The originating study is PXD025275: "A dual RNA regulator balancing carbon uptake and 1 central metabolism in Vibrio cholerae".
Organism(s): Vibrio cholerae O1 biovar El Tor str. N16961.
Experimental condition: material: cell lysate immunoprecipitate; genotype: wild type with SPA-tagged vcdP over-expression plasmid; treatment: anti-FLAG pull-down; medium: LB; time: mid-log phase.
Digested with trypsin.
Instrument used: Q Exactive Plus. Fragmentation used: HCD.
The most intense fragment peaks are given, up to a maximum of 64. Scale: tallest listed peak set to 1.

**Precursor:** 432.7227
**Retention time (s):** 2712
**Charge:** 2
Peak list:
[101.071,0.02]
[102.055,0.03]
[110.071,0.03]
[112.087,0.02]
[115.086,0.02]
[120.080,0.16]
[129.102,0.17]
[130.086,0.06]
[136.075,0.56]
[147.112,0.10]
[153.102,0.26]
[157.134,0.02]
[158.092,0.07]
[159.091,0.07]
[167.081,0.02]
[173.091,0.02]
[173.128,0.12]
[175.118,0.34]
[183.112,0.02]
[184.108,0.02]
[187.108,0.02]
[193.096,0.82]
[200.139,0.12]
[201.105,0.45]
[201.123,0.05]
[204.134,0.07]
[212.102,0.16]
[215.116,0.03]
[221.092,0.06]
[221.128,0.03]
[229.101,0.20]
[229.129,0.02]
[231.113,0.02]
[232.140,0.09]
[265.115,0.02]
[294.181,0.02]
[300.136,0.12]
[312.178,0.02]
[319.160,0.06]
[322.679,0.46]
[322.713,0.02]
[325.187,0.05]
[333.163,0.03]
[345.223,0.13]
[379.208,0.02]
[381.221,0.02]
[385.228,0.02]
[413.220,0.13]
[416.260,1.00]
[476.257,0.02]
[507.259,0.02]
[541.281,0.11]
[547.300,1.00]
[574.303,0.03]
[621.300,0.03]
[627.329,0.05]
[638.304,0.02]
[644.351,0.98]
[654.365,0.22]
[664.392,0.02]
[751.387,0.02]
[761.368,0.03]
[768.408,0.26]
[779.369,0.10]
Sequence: GYPMAIGR
ID confidence: very high, 99%
Modified residues: none
Molecular formula: C38H61N11O10S
Theoretical neutral mass: 863.4324 Da
Matched intensity: 70%
Bond coverage: 6 of 7
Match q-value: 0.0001
Protein match: N-acetyltransferase domain-containing protein (VC_2740, Q9KNJ8)
Location: 55-62
Taxon: Vibrio cholerae
Explained peaks: {"Imm-R-NH3": 112.087, "Imm-Y": 136.075, "y1-NH3": 158.092, "y1": 175.118, "a2": 193.096, "int(PM-CO)": 201.105, "y2-NH3": 215.116, "b2": 221.092, "int(PM)": 229.101, "y2": 232.140, "b3-H2O": 300.136, "y6^2+": 322.679, "y3": 345.223, "int(PMAI)": 413.220, "y4": 416.260, "y5": 547.300, "y6-NH3": 627.329, "y6": 644.351}